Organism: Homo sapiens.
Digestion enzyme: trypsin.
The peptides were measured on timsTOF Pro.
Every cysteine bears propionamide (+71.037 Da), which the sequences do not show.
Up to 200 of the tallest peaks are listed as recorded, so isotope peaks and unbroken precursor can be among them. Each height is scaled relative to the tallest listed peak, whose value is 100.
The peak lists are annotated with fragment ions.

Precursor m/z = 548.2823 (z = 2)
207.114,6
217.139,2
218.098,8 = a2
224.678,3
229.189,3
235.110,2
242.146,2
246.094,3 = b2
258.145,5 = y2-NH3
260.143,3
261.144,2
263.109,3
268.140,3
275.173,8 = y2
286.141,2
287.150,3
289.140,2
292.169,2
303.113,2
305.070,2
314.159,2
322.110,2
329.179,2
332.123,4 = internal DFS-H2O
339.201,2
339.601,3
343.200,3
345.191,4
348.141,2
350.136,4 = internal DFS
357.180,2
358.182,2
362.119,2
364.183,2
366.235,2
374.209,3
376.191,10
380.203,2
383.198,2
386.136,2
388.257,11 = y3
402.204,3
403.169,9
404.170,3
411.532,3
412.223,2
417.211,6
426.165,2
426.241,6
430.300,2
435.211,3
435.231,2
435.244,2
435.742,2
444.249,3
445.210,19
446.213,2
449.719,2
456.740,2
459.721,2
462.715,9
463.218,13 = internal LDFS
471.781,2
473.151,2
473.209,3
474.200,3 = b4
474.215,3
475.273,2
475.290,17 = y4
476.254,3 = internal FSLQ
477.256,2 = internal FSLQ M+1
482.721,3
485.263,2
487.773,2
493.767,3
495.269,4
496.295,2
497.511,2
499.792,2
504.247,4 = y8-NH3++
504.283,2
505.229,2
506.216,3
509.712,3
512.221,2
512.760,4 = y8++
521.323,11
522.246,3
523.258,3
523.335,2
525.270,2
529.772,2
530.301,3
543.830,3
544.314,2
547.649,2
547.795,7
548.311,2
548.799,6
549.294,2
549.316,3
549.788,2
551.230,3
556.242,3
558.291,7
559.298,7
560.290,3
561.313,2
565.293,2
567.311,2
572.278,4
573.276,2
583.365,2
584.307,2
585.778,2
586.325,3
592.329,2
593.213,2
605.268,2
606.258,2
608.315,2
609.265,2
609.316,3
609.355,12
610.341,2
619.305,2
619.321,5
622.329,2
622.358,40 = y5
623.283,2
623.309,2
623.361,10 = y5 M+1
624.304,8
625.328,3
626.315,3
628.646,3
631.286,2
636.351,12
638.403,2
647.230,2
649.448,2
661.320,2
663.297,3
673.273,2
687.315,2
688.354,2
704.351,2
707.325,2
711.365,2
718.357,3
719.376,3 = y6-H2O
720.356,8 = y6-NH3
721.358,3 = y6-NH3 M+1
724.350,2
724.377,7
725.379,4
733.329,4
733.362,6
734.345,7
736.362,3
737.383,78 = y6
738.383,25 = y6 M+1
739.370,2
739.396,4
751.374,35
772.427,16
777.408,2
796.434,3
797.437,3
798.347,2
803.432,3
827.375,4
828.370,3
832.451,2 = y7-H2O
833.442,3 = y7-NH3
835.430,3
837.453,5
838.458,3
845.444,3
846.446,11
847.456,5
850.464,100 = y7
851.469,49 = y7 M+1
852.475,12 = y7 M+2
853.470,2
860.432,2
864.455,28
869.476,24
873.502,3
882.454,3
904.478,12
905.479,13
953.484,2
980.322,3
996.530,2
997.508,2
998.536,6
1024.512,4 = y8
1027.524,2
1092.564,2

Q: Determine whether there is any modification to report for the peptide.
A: Nope.

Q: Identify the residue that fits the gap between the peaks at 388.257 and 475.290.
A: The distance between the peaks is 87.033, which fits the residue mass of serine (S), 87.032.

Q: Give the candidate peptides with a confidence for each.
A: ACLDFSLQK, probability 99%